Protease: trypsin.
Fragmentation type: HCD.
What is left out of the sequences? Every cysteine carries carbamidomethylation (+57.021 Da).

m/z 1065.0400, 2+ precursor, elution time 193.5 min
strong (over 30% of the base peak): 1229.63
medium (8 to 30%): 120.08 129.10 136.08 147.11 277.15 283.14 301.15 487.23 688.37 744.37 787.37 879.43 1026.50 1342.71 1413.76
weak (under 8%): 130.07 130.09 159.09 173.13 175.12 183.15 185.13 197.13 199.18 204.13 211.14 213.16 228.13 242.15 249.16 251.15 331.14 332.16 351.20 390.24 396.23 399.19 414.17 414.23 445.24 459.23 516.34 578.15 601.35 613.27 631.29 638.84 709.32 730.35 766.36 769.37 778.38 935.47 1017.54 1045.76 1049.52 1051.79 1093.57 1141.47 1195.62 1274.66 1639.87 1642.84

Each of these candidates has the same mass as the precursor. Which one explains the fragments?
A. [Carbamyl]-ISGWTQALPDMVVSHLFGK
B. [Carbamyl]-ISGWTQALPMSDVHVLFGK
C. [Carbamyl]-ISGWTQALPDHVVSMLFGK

Option A, [Carbamyl]-ISGWTQALPDMVVSHLFGK. The b and y ion matches total 13 for A, 10 for B and 11 for C.

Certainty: 0.99
Peak labels:
| m/z | ion |
|---|---|
| 120.08 | Imm-F |
| 129.10 | a1 |
| 130.09 | y1-NH3 |
| 147.11 | y1 |
| 159.09 | Imm-W |
| 183.15 | internal LP-CO |
| 185.13 | internal AL |
| 204.13 | y2 |
| 211.14 | internal LP |
| 251.15 | internal HL |
| 283.14 | b3-H2O |
| 301.15 | b3 |
| 351.20 | y3 |
| 459.23 | a4 |
| 487.23 | b4 |
| 601.35 | y5 |
| 688.37 | y6 |
| 769.37 | b7-H2O |
| 787.37 | b7 |
| 1017.54 | y9 |
| 1229.63 | y11 |
| 1342.71 | y12 |
| 1413.76 | y13 |
| 1642.84 | y15 |